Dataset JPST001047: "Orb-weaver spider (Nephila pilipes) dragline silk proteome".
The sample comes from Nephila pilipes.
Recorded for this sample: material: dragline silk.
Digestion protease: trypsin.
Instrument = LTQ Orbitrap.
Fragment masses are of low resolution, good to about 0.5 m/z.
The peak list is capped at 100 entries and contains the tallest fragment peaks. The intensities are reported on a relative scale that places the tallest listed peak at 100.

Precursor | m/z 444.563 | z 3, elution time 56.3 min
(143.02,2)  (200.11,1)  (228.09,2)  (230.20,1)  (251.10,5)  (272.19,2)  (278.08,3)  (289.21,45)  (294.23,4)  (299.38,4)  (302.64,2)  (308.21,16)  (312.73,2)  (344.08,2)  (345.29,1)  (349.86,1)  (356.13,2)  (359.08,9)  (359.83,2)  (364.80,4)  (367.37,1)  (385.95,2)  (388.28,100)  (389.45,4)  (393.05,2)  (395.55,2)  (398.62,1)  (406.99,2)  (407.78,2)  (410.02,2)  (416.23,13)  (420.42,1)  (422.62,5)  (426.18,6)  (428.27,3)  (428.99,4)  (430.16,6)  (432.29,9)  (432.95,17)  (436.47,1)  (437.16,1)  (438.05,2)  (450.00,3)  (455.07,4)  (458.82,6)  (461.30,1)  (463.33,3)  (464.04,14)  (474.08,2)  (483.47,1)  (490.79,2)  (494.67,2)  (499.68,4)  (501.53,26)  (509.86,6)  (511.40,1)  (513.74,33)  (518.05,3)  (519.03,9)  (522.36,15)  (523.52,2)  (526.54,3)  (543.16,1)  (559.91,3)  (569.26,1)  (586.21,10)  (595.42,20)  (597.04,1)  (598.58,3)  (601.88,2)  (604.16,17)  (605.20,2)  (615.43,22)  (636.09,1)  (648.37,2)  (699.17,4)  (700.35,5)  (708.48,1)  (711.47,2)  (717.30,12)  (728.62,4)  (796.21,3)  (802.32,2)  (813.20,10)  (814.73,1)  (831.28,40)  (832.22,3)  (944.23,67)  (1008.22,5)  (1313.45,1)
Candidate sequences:
#1 AASNEMLNLVNR, probability 0.99
Chemical formula: C54H94N18O19S
Bonds covered: 7 of 11
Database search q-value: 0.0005
Precursor neutral mass: 1330.667 Da
Order not fixed by the main ion series: S3-E5, N11-R12
Ion assignments: y2 = 289.21; y3 = 388.28; y4 = 501.53; y5 = 615.43; y5++ = 308.21; y6 = 728.62; y6++ = 364.80; y7++ = 430.16; y10++ = 595.42; b6 = 604.16; b7 = 717.30; b7++ = 359.08; b8 = 831.28; b8++ = 416.23; b9 = 944.23; b10++ = 522.36; y6-NH3 = 711.47; b7-NH3 = 700.35; b9-H2O++ = 464.04; b10-H2O++ = 513.74; b6-H2O or y10-H2O++ = 586.21; y3 M+1 = 389.45; b6 M+1 = 605.20; b8 M+1 = 832.22